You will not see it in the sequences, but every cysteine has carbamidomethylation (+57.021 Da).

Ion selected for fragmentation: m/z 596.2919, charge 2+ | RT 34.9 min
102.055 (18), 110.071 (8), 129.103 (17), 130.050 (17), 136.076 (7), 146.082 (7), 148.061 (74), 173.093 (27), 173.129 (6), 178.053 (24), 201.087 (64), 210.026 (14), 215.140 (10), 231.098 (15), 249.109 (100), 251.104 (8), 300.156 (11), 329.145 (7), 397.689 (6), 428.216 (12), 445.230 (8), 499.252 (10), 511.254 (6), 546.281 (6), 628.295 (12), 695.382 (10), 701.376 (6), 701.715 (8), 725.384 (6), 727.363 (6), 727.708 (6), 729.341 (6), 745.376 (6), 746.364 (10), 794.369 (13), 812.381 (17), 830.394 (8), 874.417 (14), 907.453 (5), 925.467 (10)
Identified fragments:
148.061,y1 +E
249.109,y2 +T
201.087,b2 +AE
300.156,b3 +V
428.216,b5 +GA
499.252,b6 +A
628.295,b7 +E
729.341,b8 +T
830.394,b9 +T
130.050,y1-H2O
231.098,y2-H2O
445.230,y4-H2O
546.281,y5-H2O
746.364,y7-H2O
874.417,y9-H2O
812.381,b9-H2O
925.467,b10-H2O
173.093,a2
215.140,int. TL
329.145,int. GAAE
102.055,immonium E
Putative peptide: AEVGAAETTLTE
Confidence: 99%
PTMs: none; Calculated mass: 1190.5667 Da; Bond coverage: 9 of 11; Measured neutral mass: 1190.569 Da

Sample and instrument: Sample: Homo sapiens. Human ileum-derived organoids with doxycycline-inducible NEUROG3 were differentiated into enteroendocrine cells to study prohormone processing. CRISPR-Cas9 knockouts of hormone-processing proteases (PCSK1, PCSK2, PCSK1/PCSK2, CPE, CPB1 and others) were compared with parental and wild-type sibling clones by peptidomics of intracellular lysates and stimulated secretomes, in technical triplicates. Conditions of this sample: genotype: wild type. The spectra come from peptides that were not subjected to protease digestion. What were the spectra measured on? Orbitrap Exploris 480.